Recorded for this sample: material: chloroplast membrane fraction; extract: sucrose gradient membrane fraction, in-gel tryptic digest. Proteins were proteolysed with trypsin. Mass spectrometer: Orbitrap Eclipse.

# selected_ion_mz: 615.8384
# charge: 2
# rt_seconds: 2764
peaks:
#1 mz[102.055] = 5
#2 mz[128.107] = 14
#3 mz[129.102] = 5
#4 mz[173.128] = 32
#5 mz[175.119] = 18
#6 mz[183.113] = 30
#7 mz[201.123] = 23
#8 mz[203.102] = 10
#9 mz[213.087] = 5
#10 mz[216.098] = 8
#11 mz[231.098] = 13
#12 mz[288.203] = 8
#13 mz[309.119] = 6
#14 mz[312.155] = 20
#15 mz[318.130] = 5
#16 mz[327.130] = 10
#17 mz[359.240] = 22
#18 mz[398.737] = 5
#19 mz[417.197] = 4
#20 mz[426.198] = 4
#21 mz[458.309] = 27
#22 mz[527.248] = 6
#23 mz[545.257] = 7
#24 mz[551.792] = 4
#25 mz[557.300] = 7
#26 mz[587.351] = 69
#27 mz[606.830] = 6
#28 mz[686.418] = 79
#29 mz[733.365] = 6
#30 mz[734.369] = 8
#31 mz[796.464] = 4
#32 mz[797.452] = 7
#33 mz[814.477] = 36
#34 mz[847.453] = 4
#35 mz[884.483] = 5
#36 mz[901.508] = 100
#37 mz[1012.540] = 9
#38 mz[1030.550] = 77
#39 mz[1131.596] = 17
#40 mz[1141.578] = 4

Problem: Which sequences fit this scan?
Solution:
#1 VTESQVEVAIR 99%

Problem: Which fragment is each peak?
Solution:
901.508  y8+
686.418  y6+
1030.550  y9+
587.351  y5+
814.477  y7+
173.128  a2+
183.113  b2-H2O+
458.309  y4+
201.123  b2+
359.240  y3+
312.155  b3-H2O+
175.119  y1+
1131.596  y10+
231.098  int. TE
203.102  int. TE-CO
1012.540  y9-H2O+
216.098  int. SQ
288.203  y2+
545.257  b5+
557.300  y10-H2O++
797.452  y7-NH3+
527.248  b5-H2O+
606.830  precursor-H2O++
318.130  int. TES
102.055  E immonium
884.483  y8-NH3+
213.087  int. TE-H2O
398.737  y7-H2O++
417.197  b4+
796.464  y7-H2O+

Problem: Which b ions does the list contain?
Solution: b2, b4 and b5.

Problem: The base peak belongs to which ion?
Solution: The annotation at m/z 901.508 is y8+, which stands for the last 8 residues (SQVEVAIR), charge 1+.